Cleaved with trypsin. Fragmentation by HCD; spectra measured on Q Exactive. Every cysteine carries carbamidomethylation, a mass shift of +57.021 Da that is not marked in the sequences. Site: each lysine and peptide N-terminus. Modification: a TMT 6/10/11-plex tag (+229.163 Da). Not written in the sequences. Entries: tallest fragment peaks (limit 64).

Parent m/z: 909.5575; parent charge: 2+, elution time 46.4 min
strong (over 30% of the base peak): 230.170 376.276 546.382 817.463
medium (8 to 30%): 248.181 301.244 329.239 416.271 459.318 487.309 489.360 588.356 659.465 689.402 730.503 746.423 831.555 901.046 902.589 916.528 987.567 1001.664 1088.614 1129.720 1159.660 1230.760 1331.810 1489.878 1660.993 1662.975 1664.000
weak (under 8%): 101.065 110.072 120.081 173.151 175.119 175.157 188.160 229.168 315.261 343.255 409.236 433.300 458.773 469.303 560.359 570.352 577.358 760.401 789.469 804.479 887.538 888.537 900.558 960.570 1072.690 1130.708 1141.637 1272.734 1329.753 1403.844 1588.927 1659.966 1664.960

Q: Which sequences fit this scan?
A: VSATTGAVATALGLK, confident

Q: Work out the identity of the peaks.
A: cleaved tag = 230.17; y1 = 376.28; y3 = 546.38; b7 = 817.46; b1 = 329.24; b8 = 916.53; a1 = 301.24; y4 = 659.47; b2 = 416.27; b3 = 487.31; y7 = 902.59; b4 = 588.36; b9 = 987.57; b6 = 746.42; y6 = 831.56; y5 = 730.50; y14 = 1489.88; b5 = 689.40; b10 = 1088.61; y10 = 1129.72; b11 = 1159.66; y2 = 489.36; y8 = 1001.66; a3 = 459.32; y12 = 1331.81; y11 = 1230.76; p-NH3++ = 901.05; b13 = 1329.75; p-H2O++ = 900.56; a7 = 789.47; b12 = 1272.73; b11-H2O = 1141.64; y9 = 1072.69; a8 = 888.54; a4 = 560.36

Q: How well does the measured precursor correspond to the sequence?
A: The calculated m/z equals 909.5587; accordingly, the error equals -1.3 ppm.

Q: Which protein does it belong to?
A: Sideroflexin-3 (SFXN3, Q9BWM7), residues 151 to 165.

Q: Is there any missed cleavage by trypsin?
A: It has none.